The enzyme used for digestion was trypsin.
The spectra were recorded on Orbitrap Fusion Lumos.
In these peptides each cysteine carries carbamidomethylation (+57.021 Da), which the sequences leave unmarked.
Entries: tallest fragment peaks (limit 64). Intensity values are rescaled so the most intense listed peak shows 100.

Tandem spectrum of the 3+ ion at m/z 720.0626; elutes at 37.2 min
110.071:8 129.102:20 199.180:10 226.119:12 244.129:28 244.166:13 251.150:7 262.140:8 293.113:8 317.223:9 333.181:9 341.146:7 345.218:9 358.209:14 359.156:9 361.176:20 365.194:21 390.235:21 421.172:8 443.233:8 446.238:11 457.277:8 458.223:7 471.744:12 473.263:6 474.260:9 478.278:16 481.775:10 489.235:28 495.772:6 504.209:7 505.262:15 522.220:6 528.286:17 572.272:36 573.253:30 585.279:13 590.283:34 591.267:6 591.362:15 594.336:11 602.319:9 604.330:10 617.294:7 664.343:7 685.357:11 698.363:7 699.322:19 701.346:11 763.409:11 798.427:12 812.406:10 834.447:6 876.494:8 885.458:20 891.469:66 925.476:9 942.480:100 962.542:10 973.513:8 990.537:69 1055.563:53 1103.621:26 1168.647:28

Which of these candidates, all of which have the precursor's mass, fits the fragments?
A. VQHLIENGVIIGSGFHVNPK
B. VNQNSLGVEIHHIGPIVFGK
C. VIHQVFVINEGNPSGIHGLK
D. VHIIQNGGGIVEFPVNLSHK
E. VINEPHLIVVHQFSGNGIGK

Choose A, VQHLIENGVIIGSGFHVNPK. Matching b and y ions: 21 for A, 1 for B, 3 for C, 1 for D and 2 for E.

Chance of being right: 0.99
Peak identities:
m/z 244.166: y2
m/z 358.209: y3
m/z 457.277: y4
m/z 594.336: y5
m/z 798.427: y7
m/z 885.458: y8
m/z 443.233: y8^2
m/z 942.480: y9
m/z 471.744: y9^2
m/z 1055.563: y10
m/z 528.286: y10^2
m/z 1168.647: y11
m/z 365.194: b3
m/z 478.278: b4
m/z 591.362: b5
m/z 834.447: b7
m/z 891.469: b8
m/z 446.238: b8^2
m/z 990.537: b9
m/z 495.772: b9^2
m/z 1103.621: b10
m/z 129.102: y1-18
m/z 973.513: b9-17
m/z 962.542: a9
m/z 251.150: internal HL
m/z 110.071: Imm-H